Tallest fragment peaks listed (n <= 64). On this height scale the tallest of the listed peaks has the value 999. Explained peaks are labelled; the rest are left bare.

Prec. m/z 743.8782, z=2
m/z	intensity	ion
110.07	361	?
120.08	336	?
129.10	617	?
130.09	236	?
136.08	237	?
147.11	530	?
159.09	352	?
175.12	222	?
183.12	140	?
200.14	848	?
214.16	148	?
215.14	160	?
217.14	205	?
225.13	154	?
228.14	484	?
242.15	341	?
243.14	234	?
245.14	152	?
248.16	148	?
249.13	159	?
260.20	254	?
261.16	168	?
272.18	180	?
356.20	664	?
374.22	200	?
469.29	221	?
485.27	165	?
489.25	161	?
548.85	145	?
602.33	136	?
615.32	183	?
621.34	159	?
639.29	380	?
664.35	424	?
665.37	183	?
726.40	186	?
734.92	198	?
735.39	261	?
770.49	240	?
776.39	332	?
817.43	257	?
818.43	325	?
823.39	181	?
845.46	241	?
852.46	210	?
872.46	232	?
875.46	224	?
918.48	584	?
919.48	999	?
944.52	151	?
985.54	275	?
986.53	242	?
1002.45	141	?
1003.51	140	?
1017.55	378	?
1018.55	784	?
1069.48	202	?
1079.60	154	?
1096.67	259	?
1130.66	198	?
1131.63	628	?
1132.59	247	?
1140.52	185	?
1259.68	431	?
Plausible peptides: unassigned

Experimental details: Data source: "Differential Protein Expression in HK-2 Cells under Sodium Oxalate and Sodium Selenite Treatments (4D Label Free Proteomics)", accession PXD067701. In terms of species, the sample is from Homo sapiens. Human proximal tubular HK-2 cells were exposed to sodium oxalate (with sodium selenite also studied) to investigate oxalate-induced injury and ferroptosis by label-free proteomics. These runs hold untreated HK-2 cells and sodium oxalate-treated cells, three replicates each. Conditions of this sample: strain: HK-2; material: cells. Cleaved with trypsin. Which instrument and fragmentation? Q Exactive and HCD.